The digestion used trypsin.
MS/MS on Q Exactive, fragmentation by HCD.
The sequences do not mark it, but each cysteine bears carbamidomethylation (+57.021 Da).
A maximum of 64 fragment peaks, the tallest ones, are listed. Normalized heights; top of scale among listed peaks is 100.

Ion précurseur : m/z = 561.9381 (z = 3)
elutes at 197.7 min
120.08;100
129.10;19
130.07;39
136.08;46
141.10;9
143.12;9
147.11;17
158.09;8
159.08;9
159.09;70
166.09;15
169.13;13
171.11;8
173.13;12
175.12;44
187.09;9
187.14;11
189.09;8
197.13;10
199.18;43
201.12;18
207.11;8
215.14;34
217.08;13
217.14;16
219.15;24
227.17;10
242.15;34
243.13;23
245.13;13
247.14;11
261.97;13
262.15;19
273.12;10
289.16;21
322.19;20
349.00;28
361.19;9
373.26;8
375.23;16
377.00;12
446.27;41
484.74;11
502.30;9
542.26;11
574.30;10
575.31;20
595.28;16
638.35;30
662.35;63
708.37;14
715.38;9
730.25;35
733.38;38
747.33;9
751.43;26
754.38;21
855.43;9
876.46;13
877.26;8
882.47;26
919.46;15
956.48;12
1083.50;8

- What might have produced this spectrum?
  LETGNYSWASEAISR
ID confidence: 99%

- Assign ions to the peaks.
  175.12  y1
262.15  y2
375.23  y3
446.27  y4
575.31  y5
662.35  y6
733.38  y7
919.46  y8
243.13  b2
158.09  y1-NH3
245.13  y2-NH3
747.33  b7-H2O
215.14  a2
273.12  TGN internal
136.08  Y immonium
159.09  W immonium

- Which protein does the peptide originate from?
  40S ribosomal protein S8 (TRIADDRAFT_32098, B3SA16, Trichoplax adhaerens), residues 63 to 77.

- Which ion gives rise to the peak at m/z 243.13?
  The ion b2 accounts for m/z 243.13: the first 2 residues (LE), charge 1+.

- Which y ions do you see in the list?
  y1, y2, y3, y4, y5, y6, y7 and y8.